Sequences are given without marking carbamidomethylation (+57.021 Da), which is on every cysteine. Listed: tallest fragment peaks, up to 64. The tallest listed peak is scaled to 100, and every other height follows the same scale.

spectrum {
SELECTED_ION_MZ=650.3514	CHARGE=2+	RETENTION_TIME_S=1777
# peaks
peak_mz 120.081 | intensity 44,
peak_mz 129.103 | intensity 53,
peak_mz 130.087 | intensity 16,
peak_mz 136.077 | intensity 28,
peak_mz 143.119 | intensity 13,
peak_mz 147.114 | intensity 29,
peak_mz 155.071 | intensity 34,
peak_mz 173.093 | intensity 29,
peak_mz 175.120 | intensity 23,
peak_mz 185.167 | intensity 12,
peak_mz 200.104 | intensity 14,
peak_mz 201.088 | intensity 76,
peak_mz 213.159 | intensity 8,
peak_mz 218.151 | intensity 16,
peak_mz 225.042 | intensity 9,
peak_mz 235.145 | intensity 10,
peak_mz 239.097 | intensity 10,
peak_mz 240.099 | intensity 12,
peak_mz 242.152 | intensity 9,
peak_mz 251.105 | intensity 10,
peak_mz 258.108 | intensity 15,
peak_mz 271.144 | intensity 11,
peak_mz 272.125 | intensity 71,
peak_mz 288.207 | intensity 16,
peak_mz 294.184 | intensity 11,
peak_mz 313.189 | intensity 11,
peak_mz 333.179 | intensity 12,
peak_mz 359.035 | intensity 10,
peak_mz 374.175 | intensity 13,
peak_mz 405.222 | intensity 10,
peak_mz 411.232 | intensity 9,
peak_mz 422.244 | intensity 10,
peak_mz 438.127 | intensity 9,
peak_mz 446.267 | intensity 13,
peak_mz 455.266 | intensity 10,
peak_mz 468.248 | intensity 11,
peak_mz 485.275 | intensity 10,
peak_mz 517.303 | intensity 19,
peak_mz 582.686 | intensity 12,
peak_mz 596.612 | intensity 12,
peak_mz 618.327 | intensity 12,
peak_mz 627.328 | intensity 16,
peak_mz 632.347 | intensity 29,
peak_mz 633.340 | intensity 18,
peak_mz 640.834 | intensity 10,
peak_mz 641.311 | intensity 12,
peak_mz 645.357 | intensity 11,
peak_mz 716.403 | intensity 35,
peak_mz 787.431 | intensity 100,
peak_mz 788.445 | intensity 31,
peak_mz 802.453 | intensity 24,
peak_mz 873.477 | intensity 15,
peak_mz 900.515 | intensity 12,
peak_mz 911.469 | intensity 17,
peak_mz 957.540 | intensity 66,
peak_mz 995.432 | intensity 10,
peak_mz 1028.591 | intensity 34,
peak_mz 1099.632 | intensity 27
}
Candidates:
- AEAAGIAAQALDAK (near certain)
Modified residues: none
Explained intensity: 54%
Cleavages seen: 12 of 13
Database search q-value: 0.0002
Order not fixed by the main ion series: A1-E2
Peak annotations:
mz,ion
129.10,y1-H2O
130.09,y1-NH3
147.11,y1
173.09,a2
200.10,int AQ
201.09,b2
218.15,y2
242.15,int AGI
271.14,int AAQ
272.13,b3
313.19,int QAL
333.18,y3
446.27,y4
517.30,y5
645.36,y6
716.40,y7
787.43,y8
900.52,y9
957.54,y10
1028.59,y11
1099.63,y12

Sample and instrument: The proteins underwent trypsin digestion. Fragmentation was carried out by HCD, with LTQ Orbitrap Elite as the instrument.